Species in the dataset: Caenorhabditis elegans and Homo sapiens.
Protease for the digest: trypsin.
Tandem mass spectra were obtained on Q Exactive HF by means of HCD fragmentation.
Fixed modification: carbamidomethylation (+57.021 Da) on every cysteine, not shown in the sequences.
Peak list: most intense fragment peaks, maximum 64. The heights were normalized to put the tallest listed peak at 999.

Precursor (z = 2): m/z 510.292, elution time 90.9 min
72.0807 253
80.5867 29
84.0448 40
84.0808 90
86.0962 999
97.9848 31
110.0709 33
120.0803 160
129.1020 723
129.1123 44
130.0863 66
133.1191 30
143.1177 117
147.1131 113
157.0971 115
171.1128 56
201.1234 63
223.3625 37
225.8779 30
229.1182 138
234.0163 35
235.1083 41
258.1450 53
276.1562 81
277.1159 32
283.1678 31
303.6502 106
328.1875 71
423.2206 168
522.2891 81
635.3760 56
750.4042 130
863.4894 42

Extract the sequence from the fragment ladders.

The neutral mass is 1018.569 Da for the 2+ precursor at m/z 510.292.

Here is the y series, read from the C-terminus and starting from water plus a proton (19.018):
y1 147.1131: +128.0953 = K
y2 276.1562: +129.0431 = E
y3 423.2206: +147.0644 = F
y4 522.2891: +99.0685 = V
y5 635.3760: +113.0869 = L/I
y6 750.4042: +115.0282 = D
y7 863.4894: +113.0852 = L/I
Remainder from the last y ion to MH+: 156.09 = possibly R, or G + V (order not shown)

Reading, N- to C-terminus: (156.09 Da)LDLVFEK (unresolved stretches are given as masses). L stands for leucine or isoleucine, which have the same mass.

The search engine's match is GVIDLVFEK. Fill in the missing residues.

The gap of 156.09 is GV, calculated 156.090.
The peptide's calculated mass is 1018.570 Da.

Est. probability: 99%
Fragment assignments: 72.0807 imm(V), 84.0448 imm(E-18), 84.0808 imm(K-17), 86.0962 imm(L/I), 120.0803 imm(F), 129.1020 a2, 130.0863 y1-17, 147.1131 y1, 157.0971 b2, 201.1234 int(ID-28), 229.1182 int(ID), 258.1450 y2-18, 276.1562 y2, 277.1159 int(FE), 328.1875 int(VID), 423.2206 y3, 522.2891 y4, 635.3760 y5, 750.4042 y6, 863.4894 y7